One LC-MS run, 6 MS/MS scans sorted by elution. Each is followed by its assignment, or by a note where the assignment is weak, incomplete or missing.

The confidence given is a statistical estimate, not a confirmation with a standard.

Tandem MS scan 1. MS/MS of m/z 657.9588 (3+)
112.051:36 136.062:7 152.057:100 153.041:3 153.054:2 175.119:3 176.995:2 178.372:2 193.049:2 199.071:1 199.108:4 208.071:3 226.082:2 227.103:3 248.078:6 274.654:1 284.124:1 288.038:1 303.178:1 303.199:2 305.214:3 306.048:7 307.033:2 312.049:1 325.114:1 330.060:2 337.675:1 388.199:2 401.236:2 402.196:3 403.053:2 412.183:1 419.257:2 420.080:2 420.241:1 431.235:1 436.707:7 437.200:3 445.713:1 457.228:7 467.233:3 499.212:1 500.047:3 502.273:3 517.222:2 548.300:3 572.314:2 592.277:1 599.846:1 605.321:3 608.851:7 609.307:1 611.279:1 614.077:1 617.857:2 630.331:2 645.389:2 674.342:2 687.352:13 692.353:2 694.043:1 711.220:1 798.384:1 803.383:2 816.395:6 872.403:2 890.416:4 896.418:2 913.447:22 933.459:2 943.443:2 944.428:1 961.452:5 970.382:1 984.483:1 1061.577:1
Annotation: 175.119 (y1), 303.178 (y2), 431.235 (y3), 502.273 (y4), 630.331 (y5), 687.352 (y6), 816.395 (y7), 913.447 (y8), 457.228 (y8(2+)), 984.483 (y9), 419.257 (b1), 548.300 (b2), 605.321 (b3), 798.384 (y7-H2O), 896.418 (y8-NH3), 674.342 (b4-H3PO4), 803.383 (b5-H3PO4), 890.416 (b6-H3PO4), 970.382 (b6-H2O), 961.452 (b7-H3PO4), 284.124 (internal PEG), 412.183 (internal PEGQ), 611.279 (internal PEGQAQ), 305.214 (tag ion)
Proposed sequence: [TMTpro]-NEGS[Phospho]ESAPEGQAQQR (probable); else [TMTpro]-NEGSES[Phospho]APEGQAQQR (unlikely)
The doubt is over which residue is modified.
Elemental formula: C69[13C]7H124N23[15N]2O34P | Bond coverage: 12 of 14

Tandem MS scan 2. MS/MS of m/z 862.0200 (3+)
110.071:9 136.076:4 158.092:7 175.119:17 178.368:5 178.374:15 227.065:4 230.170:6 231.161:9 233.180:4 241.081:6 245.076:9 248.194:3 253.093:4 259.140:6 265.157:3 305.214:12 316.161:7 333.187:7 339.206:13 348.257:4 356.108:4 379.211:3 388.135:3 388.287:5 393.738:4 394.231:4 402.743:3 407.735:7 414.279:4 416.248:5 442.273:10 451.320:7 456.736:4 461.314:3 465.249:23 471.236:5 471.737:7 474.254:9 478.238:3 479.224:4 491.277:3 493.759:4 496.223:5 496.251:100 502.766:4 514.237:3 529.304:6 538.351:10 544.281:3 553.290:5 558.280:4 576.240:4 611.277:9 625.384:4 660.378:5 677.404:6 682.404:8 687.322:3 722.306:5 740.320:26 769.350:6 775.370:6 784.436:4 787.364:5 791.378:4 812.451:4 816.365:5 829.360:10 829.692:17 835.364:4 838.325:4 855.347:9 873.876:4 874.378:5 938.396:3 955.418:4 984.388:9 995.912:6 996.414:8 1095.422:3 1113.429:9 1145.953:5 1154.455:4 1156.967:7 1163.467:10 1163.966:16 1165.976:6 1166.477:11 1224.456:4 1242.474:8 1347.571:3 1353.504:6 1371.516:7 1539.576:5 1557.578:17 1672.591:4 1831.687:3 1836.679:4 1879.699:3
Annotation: 175.119 (y1), 333.187 (y3), 496.251 (y4), 611.277 (y5), 740.320 (y6), 855.347 (y7), 984.388 (y8), 1113.429 (y9), 1242.474 (y10), 1371.516 (y11), 1557.578 (y13), 1672.591 (y14), 461.314 (b1), 231.161 (b1(2+)), 514.237 (b5(2+)), 158.092 (y1-NH3), 259.140 (y2-NH3), 316.161 (y3-NH3), 478.238 (y4-H2O), 479.224 (y4-NH3), 722.306 (y6-H2O), 838.325 (y7-NH3), 1095.422 (y9-H2O), 1224.456 (y10-H2O), 1353.504 (y11-H2O), 1539.576 (y13-H2O), 677.404 (b3-H3PO4), 339.206 (b3-H3PO4(2+)), 407.735 (b4-H3PO4(2+)), 465.249 (b5-H3PO4(2+)), 493.759 (b6-H3PO4(2+)), 558.280 (b7-H3PO4(2+)), 687.322 (b9-H3PO4(2+)), 816.365 (b11-H3PO4(2+)), 873.876 (b12-H3PO4(2+)), 938.396 (b13-H3PO4(2+)), 995.912 (b14-H3PO4(2+)), 829.360 (precursor-H3PO4(3+)), 227.065 (internal ED-H2O), 245.076 (internal ED), 253.093 (internal HD), 388.135 (internal EEE), 110.071 (imm H), 136.076 (imm Y), 305.214 (tag ion), 829.692 (precursor-H3PO4(3+) M+1), 874.378 (b12-H3PO4(2+) M+1), 996.414 (b14-H3PO4(2+) M+1)
Proposed sequence: [TMTpro]-RFS[Phospho]HDGEEEEEDEDYGTR (confident)
Elemental formula: C97[13C]7H152N27[15N]2O46P | Bond coverage: 13 of 17

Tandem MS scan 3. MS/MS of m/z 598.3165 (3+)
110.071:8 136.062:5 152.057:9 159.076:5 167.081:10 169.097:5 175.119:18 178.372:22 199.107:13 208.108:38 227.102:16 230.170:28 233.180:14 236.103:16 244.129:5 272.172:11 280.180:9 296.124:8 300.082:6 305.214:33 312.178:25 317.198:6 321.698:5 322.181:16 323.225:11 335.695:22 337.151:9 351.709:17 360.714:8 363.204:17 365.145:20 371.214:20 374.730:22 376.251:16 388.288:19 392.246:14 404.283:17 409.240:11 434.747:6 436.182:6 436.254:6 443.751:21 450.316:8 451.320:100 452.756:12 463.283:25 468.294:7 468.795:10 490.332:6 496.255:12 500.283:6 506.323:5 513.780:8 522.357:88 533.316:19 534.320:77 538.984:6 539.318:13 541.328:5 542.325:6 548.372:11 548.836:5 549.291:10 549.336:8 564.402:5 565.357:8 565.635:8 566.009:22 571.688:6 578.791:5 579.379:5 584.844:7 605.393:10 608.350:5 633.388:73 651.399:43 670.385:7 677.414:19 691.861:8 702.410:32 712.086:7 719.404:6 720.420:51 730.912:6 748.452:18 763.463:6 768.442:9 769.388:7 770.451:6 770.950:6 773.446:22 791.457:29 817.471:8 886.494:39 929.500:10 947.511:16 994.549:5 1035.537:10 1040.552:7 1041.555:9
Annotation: 451.320 (y1), 522.357 (y2), 651.399 (y3), 748.452 (y4), 374.730 (y4(2+)), 392.246 (b1), 463.283 (b2), 534.320 (b3), 633.388 (b4), 720.420 (b5), 791.457 (b6), 317.198 (y3-H2O(2+)), 817.471 (y5-H3PO4), 409.240 (y5-H3PO4(2+)), 452.756 (y6-H3PO4(2+)), 702.410 (b5-H2O), 773.446 (b6-H2O), 947.511 (b8-H3PO4), 506.323 (a3), 605.393 (a4), 763.463 (a6), 159.076 (internal SA), 199.107 (internal PE-CO), 227.102 (internal PE), 305.214 (tag ion)
Proposed sequence: [TMTpro]-SAAVSASS[Phospho]PEAK[TMTpro] (confident)
Elemental formula: C61[13C]14H128N15[15N]4O28P | Bond coverage: 10 of 11

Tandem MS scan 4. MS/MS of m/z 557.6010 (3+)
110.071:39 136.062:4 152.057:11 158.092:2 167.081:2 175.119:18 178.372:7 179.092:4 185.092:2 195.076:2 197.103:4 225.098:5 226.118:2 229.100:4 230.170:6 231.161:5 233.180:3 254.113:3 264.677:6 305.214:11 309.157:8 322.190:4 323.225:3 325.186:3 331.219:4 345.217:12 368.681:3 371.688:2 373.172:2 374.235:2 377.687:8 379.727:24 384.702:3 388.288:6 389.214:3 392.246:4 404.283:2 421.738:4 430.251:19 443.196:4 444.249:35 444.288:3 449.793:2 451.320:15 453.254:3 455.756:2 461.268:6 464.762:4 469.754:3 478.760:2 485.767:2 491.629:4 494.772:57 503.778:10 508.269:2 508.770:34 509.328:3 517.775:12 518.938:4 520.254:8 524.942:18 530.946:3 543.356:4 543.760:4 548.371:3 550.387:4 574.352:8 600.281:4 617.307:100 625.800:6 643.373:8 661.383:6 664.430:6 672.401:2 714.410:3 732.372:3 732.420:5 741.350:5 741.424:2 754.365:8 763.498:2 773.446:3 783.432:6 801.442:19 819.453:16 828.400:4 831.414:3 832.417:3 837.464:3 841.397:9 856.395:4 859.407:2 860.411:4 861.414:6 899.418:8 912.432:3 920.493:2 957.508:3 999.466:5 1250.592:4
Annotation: 175.119 (y1), 389.214 (y3), 520.254 (y4), 617.307 (y5), 309.157 (y5(2+)), 754.365 (y6), 377.687 (y6(2+)), 841.397 (y7), 912.432 (y8), 999.466 (y9), 392.246 (b1), 158.092 (y1-NH3), 600.281 (y5-NH3), 368.681 (y6-H2O(2+)), 461.268 (b2-H3PO4), 574.352 (b3-H3PO4), 661.383 (b4-H3PO4), 741.350 (b4-H2O), 732.420 (b5-H3PO4), 819.453 (b6-H3PO4), 899.418 (b6-H2O), 478.760 (b7-H3PO4(2+)), 524.942 (precursor-H3PO4(3+)), 443.196 (internal PMVD), 110.071 (imm H), 305.214 (tag ion)
Proposed sequence: [TMTpro]-SS[Phospho]LSASHPMVDR (probable); else [TMTpro]-S[Phospho]SLSASHPMVDR (unlikely)
The doubt is over which residue is modified.
Elemental formula: C60[13C]7H113N18[15N]2O25PS | Bond coverage: 9 of 11

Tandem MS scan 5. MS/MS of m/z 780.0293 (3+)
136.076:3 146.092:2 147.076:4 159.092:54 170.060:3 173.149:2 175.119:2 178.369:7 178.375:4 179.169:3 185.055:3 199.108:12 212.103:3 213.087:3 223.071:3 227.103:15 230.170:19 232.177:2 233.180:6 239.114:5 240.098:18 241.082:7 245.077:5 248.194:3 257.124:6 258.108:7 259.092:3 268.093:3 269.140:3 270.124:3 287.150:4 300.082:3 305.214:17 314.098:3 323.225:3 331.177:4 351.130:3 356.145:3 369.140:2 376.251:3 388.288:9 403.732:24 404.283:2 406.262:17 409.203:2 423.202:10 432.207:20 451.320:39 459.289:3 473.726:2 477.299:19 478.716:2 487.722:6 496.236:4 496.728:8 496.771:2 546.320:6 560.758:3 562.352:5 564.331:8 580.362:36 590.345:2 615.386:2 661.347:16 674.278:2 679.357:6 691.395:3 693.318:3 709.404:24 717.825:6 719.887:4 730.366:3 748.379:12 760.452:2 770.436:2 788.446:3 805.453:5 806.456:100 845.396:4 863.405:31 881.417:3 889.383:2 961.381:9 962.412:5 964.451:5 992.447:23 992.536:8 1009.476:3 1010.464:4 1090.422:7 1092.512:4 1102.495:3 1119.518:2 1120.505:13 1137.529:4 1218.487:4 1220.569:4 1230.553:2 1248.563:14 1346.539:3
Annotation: 451.320 (y1), 580.362 (y2), 709.404 (y3), 806.456 (y4), 403.732 (y4(2+)), 992.536 (y5), 496.771 (y5(2+)), 406.262 (b1), 477.299 (b2), 564.331 (b3), 679.357 (b4), 961.381 (b6), 1090.422 (b7), 1218.487 (b8), 1346.539 (b9), 562.352 (y2-H2O), 691.395 (y3-H2O), 788.446 (y4-H2O), 459.289 (b2-H2O), 546.320 (b3-H2O), 661.347 (b4-H2O), 748.379 (b5-H3PO4), 863.405 (b6-H3PO4), 992.447 (b7-H3PO4), 1120.505 (b8-H3PO4), 1248.563 (b9-H3PO4), 199.108 (internal PE-CO), 227.103 (internal PE), 240.098 (internal EQ-H2O), 241.082 (internal EE-H2O), 245.077 (internal DE), 257.124 (internal QQ), 258.108 (internal EQ), 259.092 (internal EE), 356.145 (internal PEE), 159.092 (imm W), 305.214 (tag ion)
Proposed sequence: [TMTpro]-TASDS[Phospho]DEQQWPEEK[TMTpro] (confident)
Elemental formula: C84[13C]14H151N20[15N]4O39P | Bond coverage: 12 of 13

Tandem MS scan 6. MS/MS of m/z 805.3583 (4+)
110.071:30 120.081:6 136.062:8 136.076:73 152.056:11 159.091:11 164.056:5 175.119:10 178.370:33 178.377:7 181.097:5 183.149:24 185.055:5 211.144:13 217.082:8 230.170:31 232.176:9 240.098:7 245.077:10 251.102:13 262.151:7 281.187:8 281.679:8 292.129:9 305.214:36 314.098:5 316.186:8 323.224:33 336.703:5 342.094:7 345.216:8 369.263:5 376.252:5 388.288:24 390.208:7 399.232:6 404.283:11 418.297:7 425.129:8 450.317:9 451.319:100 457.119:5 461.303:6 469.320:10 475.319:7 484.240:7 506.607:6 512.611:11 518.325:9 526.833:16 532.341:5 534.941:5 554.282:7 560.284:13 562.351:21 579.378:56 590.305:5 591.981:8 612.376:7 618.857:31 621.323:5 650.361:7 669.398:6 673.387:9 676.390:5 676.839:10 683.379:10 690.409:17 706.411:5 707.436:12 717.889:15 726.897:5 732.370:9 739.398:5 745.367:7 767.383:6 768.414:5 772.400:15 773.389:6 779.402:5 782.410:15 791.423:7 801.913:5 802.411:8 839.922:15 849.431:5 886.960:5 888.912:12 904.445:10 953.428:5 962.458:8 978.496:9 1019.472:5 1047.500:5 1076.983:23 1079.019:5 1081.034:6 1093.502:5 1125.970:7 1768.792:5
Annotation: 451.319 (y1), 579.378 (y2), 707.436 (y3), 369.263 (b1(2+)), 469.320 (b3(2+)), 526.833 (b4(2+)), 732.370 (b7(2+)), 562.351 (y2-NH3), 281.679 (y2-NH3(2+)), 690.409 (y3-NH3), 518.325 (b4-NH3(2+)), 618.857 (b6-H3PO4(2+)), 683.379 (b7-H3PO4(2+)), 888.912 (b10-H3PO4(2+)), 953.428 (b11-H3PO4(2+)), 1125.970 (b14-H3PO4(2+)), 136.076 (imm Y), 305.214 (tag ion)
Proposed sequence: [TMTpro]-K[TMTpro]SLDS[Phospho]DES[Phospho]EDEDDDYQQK[TMTpro] (likely); else [TMTpro]-K[TMTpro]SLDS[Phospho]DESEDEDDDY[Phospho]QQK[TMTpro] (unlikely)
The doubt is over which residue is modified.

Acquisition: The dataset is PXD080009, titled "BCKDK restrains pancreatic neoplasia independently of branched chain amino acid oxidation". Origin (species): Mus musculus. Recorded for this sample: material: pancreas tissue; extract: phosphopeptide enrichment (Fe-NTA). The protease used was trypsin. These are HCD spectra acquired on Orbitrap Fusion Lumos.